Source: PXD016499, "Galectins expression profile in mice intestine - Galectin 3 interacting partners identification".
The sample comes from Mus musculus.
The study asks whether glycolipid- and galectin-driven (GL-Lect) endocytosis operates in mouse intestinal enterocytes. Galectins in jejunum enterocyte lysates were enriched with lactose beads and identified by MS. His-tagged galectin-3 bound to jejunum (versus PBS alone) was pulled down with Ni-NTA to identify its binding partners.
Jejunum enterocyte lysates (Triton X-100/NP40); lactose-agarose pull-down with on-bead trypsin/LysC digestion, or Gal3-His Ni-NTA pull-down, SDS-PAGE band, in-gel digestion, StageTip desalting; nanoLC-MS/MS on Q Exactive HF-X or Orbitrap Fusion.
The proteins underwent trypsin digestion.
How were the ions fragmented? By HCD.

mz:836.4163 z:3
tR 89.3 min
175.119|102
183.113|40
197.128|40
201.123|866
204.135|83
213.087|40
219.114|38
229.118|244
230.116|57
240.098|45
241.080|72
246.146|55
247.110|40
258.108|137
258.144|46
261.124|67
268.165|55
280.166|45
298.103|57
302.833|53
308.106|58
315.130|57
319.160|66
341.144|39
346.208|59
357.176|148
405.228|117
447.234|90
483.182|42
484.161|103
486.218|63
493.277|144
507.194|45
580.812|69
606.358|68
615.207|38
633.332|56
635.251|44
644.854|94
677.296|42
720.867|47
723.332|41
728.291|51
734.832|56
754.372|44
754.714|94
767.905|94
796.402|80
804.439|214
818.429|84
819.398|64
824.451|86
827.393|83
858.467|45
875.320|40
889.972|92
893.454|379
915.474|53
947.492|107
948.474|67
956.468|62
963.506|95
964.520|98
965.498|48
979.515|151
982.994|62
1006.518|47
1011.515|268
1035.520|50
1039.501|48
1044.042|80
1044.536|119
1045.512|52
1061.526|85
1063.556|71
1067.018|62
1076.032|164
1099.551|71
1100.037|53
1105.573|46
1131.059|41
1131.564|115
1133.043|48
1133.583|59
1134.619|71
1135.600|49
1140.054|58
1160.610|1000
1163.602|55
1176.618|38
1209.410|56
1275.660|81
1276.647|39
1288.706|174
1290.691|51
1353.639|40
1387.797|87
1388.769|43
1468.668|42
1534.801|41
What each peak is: 175.12 y1 | 201.12 a2 | 219.11 internal-M[Oxidation]V-CO | 229.12 b2 | 240.10 internal-QE-H2O | 247.11 internal-M[Oxidation]V | 258.11 internal-QE | 261.12 internal-LM[Oxidation] | 268.17 internal-PGL | 315.13 internal-QEG | 357.18 b3 | 405.23 y3 | 447.23 y7++ | 486.22 b4 | 507.19 internal-DMLM[Oxidation] | 580.81 y10++ | 633.33 y5 | 644.85 y11++ | 767.91 y13++ | 796.40 y6 | 824.45 y14++ | 889.97 y15++ | 893.45 y7 | 947.49 y16++ | 979.52 y18-CH4SO++ | 982.99 y17++ | 1011.52 y18++ | 1044.04 y19-CH4SO++ | 1044.54 y19-CH4SO++ 13C | 1063.56 y9 | 1067.02 y19-H2O++ | 1076.03 y19++ | 1131.06 y20-H2O++ | 1131.56 y20-NH3++ | 1140.05 y20++ | 1160.61 y10 | 1288.71 y11 | 1534.80 y13
Peptide: DIQEGADMLM[Oxidation]VKPGLPYLDMVR
Confidence: firm, 98%
Alternative assignments: -
Chemical formula: C109H179N27O34S3
Theoretical neutral mass: 2506.2270 Da
Precursor error: +0.0 ppm
Intensity explained: 60%
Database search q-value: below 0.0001
Protein's organism: Mus musculus
Measured neutral mass: 2506.227 Da
Order taken from the database: D1-I2, M10-V11, G14-L15, L18-D19, M20-V21